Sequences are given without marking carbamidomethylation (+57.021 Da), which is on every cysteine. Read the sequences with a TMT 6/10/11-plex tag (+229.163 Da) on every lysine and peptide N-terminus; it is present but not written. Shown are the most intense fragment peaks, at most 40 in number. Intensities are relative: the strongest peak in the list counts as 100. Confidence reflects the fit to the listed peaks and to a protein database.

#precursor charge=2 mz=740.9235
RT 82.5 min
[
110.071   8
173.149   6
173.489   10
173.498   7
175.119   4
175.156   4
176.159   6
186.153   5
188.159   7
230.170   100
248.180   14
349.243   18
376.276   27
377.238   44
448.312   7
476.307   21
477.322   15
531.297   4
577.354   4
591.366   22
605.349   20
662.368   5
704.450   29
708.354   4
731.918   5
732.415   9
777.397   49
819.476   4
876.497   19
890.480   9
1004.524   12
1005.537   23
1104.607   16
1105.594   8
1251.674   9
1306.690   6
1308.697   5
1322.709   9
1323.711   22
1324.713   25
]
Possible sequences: {"FVEGDINTK": "very strong, 99%"}
PTMs: only the fixed ones
Theoretical neutral mass: 1479.8339 Da
Explained intensity: 74%
Cleavages seen: 8 of 8
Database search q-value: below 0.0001
Observed mass: 1479.832 Da
Order taken from the database: none
Identified fragments:
  376.276 y1 +K
  477.322 y2 +T
  591.366 y3 +N
  704.450 y4 +I
  819.476 y5 +D
  876.497 y6 +G
  1005.537 y7 +E
  1104.607 y8 +V
  377.238 b1 +F
  476.307 b2 +V
  605.349 b3 +E
  662.368 b4 +G
  777.397 b5 +D
  890.480 b6 +I
  1004.524 b7 +N
  349.243 a1
  448.312 a2
  577.354 a3
  731.918 parent-H2O++
  732.415 parent-NH3++
  230.170 cleaved tag

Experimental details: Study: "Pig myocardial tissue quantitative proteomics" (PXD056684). Taxonomy: Sus scrofa domesticus. Protease: trypsin. Note that the data were acquired on Orbitrap Fusion with HCD fragmentation.